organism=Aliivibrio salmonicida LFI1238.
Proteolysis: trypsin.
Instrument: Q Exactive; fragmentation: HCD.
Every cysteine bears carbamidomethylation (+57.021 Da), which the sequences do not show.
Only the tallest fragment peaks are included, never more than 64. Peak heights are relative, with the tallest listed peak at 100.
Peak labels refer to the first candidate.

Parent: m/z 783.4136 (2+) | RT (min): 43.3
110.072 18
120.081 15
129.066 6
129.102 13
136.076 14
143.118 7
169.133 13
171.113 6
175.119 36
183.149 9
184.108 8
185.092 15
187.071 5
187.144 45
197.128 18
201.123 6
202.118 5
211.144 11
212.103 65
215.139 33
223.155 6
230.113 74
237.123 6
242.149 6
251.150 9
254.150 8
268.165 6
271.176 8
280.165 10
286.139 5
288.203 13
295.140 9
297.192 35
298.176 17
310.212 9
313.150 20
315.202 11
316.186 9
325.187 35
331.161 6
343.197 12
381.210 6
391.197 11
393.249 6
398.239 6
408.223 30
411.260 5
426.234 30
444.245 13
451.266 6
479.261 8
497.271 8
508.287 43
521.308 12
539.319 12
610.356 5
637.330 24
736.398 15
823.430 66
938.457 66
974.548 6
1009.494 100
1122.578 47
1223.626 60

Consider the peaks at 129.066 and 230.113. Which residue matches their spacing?
Gap of 101.047 observed, consistent with residue mass 101.048 for threonine (T).

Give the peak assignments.
175.12,y1+ +R
288.20,y2+ +I
451.27,y3+ +Y
508.29,y4+ +G
637.33,y5+ +E
736.40,y6+ +V
823.43,y7+ +S
938.46,y8+ +D
1009.49,y9+ +A
1122.58,y10+ +L
1223.63,y11+ +T
129.07,b2+ +GA
230.11,b3+ +T
343.20,b4+ +I
444.25,b5+ +T
271.18,y2-NH3+
212.10,b3-H2O+
325.19,b4-H2O+
426.23,b5-H2O+
539.32,b6-H2O+
610.36,b7-H2O+
202.12,a3+
315.20,a4+
187.07,AD internal
187.14,TI-CO internal
197.13,TI-H2O internal
215.14,TI internal
286.14,VEG internal
298.18,TIT-H2O internal
316.19,TIT internal
136.08,Y immonium

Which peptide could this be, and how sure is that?
GATITLADSVEGYIR
Conf.: 0.99

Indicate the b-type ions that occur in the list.
b2, b3, b4 and b5.

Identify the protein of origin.
30S ribosomal protein S1 (rpsA, B6EIY0), residues 465 to 479.

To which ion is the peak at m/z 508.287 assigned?
m/z 508.287 represents y4+, namely the last 4 residues (GYIR), charge 1+.

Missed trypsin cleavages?
Zero missed sites.